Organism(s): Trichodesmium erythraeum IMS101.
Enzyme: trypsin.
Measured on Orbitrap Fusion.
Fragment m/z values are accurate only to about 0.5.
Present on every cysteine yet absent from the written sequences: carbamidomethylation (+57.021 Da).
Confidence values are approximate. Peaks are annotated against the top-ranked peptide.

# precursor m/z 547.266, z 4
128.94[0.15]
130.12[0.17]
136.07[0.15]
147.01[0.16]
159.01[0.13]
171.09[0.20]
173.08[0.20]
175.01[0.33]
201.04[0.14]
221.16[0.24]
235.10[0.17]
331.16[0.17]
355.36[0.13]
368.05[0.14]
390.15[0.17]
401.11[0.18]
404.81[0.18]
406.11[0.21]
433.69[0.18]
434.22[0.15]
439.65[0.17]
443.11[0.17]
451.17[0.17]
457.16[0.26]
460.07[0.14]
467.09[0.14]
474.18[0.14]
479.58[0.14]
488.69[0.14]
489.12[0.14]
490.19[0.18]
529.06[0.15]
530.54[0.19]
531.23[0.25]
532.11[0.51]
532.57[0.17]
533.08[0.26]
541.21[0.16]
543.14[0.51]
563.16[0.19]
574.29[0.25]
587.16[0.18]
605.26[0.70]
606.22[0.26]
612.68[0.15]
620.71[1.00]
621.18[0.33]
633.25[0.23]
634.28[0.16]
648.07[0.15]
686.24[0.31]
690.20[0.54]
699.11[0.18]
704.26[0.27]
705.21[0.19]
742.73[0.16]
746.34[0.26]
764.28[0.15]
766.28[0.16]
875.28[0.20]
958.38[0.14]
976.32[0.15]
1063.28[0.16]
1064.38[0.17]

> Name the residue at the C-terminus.
Arginine, symbol R.

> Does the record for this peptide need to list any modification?
Nope.

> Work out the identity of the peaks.
690.20 -> y5; 532.11 -> y9(2+); 543.14 -> y4; 175.01 -> y1; 746.34 -> b7; 633.25 -> b6; 406.11 -> y3; 875.28 -> b8; 976.32 -> y8; 958.38 -> y8-18 or b9-18; 488.69 -> b9(2+) or y8(2+)

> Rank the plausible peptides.
IPHLDGLETFSGTQFHCAR (confident, 99%)

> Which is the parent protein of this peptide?
Putative flavin-binding monooxygenase (Tery_3824, Q10Y06), residues 151 to 169.

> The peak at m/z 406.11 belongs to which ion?
At m/z 406.11 the ion is y3, which denotes the last 3 residues (CAR), charge 1+.

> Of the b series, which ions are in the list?
b6, b7 and b8.